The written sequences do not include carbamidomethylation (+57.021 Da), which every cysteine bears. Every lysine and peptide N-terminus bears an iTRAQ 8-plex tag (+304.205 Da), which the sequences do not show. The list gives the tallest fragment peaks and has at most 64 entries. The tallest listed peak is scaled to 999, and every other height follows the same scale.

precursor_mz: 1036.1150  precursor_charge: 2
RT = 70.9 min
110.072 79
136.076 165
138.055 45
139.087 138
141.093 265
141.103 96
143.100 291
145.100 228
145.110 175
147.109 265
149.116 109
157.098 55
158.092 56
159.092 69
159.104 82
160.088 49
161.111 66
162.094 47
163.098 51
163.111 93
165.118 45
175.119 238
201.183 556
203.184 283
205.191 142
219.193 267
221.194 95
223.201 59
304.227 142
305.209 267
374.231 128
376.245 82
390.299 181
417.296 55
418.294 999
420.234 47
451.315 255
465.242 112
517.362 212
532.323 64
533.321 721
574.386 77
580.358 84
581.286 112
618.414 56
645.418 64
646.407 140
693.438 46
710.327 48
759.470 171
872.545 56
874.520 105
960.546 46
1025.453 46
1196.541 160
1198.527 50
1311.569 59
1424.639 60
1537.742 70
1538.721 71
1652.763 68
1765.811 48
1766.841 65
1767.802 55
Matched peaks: b1 at 418.294, whole tag at 305.209, y1 at 451.315, b2 at 517.362, a1 at 390.299, b5 at 759.470, imm(Y) at 136.076, y2 at 580.358, b3 at 574.386, b4 at 645.418, b6 at 872.545, y3 at 693.438
Peptide call: IVGANIETYLLEK
Est. probability: 0.99
PTMs: only the fixed ones; Calculated monoisotopic mass: 2070.2186 Da; Intensity explained: 28%; Cleavages seen: 9 of 12; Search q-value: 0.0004; Measured neutral mass: 2070.215 Da; Cleavage: one end was not made by the enzyme

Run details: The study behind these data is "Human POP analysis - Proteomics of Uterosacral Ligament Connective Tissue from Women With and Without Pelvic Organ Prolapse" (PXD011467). Sample organism: Homo sapiens. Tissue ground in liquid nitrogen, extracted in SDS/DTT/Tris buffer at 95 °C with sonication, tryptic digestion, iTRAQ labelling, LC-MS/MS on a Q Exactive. Sample conditions: material: uterosacral ligament connective tissue. The sample was digested using trypsin. Source instrument: Q Exactive.